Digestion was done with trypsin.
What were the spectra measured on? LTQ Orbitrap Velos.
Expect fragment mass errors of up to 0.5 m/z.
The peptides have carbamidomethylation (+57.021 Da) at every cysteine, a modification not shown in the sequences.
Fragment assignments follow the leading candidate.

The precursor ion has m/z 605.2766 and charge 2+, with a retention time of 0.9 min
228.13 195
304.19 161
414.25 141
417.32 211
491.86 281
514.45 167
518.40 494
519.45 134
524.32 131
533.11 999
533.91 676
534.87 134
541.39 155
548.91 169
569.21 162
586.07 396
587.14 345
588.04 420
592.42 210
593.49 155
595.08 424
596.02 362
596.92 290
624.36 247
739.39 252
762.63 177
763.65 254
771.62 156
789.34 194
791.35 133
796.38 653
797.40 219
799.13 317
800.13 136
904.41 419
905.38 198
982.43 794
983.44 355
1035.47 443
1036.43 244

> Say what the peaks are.
982.43 -> y_9 | 796.38 -> y_8 | 983.44 -> y_9 13C | 491.86 -> y_9++ | 739.39 -> y_7 | 624.36 -> y_6 | 797.40 -> y_8 13C | 228.13 -> b_2 | 548.91 -> y_10++ | 569.21 -> b_5-NH3 | 414.25 -> b_3

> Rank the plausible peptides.
LNWGDGDFSAK, probability 99%

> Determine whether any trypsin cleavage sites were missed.
Count: 0.

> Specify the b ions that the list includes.
b2 and b3.